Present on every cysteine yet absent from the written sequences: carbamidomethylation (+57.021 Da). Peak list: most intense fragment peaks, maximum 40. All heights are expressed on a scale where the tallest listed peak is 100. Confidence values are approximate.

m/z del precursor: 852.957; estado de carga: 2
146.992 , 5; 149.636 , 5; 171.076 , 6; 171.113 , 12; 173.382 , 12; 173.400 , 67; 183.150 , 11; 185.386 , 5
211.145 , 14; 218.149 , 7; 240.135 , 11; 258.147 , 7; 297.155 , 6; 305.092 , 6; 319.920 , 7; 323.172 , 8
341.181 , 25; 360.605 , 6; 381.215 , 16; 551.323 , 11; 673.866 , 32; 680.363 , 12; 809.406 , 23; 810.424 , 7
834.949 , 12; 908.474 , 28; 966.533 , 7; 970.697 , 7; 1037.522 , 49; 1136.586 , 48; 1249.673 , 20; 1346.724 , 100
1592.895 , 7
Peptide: IGSTPLVEVEEGIYAK 0.99
Molecular formula: C77H125N17O26; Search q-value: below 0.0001; Observed mass: 1703.899 Da; Order not shown by the fragments: I1-G2, G12-I13, A15-K16
Peak labels: 218.15 y(2) | 381.22 y(3) | 551.32 y(5) | 680.36 y(6) | 809.41 y(7) | 908.47 y(8) | 1037.52 y(9) | 1136.59 y(10) | 1249.67 y(11) | 1346.72 y(12) | 673.87 y(12)^2 | 171.11 b(2) | 258.15 b(3) | 240.14 b(3)-18 | 341.18 b(4)-18 | 183.15 int. PL-28 | 211.15 int. PL

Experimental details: Origin (species): Ferrimicrobium acidiphilum DSM 19497. Conditions of this sample: run type: fraction series; strain: DSM 19497; material: cells; fraction: basic reverse phase fraction 08. Digestion was done with trypsin. MS2 spectra: HCD, acquired on Orbitrap Fusion.